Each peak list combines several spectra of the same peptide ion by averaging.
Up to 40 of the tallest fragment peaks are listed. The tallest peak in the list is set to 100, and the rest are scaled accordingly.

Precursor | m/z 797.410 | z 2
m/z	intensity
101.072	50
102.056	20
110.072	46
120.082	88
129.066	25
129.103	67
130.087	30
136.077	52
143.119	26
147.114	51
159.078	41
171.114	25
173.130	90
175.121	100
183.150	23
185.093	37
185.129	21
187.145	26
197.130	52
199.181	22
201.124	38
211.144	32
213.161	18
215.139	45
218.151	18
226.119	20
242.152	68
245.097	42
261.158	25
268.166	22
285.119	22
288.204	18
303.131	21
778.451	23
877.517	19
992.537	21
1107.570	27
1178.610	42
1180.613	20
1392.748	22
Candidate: SSQLADDVYEVVLR
P(correct): 99%
Mods: none; Molecular formula: C69H112N18O25; Intensity explained: 29%; Cleavages seen: 8 of 13; Order not shown by the fragments: S1-Q3, Y9-V12
Peak labels: 175.121 is y1, 288.204 is y2, 778.451 is y6, 877.517 is y7, 992.537 is y8, 1107.570 is y9, 1178.610 is y10, 303.131 is b3, 285.119 is b3-H2O, 101.072 is imm Q, 102.056 is imm E, 136.077 is imm Y

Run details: The origin of the sample is Escherichia coli. Fragmentation was done with HCD.